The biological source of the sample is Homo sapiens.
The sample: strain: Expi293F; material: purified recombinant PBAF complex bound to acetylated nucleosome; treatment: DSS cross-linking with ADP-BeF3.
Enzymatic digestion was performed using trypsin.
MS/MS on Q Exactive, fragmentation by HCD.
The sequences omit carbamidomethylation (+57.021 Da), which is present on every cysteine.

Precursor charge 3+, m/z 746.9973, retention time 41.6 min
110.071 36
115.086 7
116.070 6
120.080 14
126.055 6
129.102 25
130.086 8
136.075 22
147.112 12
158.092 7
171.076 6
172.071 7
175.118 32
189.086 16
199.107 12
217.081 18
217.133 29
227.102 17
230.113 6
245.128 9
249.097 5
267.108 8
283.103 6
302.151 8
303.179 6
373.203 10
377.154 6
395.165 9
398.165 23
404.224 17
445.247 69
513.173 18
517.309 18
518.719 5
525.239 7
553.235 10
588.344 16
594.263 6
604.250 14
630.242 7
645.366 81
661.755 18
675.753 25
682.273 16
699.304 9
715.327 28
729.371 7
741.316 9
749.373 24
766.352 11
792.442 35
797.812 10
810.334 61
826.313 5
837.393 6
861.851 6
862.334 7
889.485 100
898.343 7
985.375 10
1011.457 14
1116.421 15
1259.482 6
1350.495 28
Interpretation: SEAQHEQPED[Dehydrated]GCPFGALTQR
Posterior probability: 80%
Lower-ranked matches: SEAQHEQPE[Dehydrated]DGCPFGALTQR, probability 5%
Source protein: Transcriptional adapter 3 (TADA3, O75528)
Position in protein: 244-263
Taxon: Homo sapiens
Peak labels (best match): 889.485 [y8]; 645.366 [y6]; 445.247 [y8²⁺]; 810.334 [b7]; 110.071 [immonium H]; 175.118 [y1]; 217.133 [internal PF-CO]; 1350.495 [b12]; 715.327 [y13²⁺]; 675.753 [b12²⁺]; 398.165 [b4-H2O]; 217.081 [b2]; 517.309 [y4]; 404.224 [y3]; 227.102 [internal PE]; 588.344 [y5]; 189.086 [a2]; 682.273 [b6]; 1116.421 [b10-NH3]; 120.080 [immonium F]; 199.107 [internal PE-CO]; 553.235 [b5]; 797.812 [b14²⁺]; 245.128 [internal PF]; 741.316 [parent-NH3³⁺]; 395.165 [internal QHE]; 302.151 [internal PFG]; 267.108 [internal HE]; 525.239 [a5]; 158.092 [y1-NH3]; 303.179 [y2]; 377.154 [internal QHE-H2O]; 230.113 [internal TQ]; 518.719 [b9²⁺]; 249.097 [internal HE-H2O]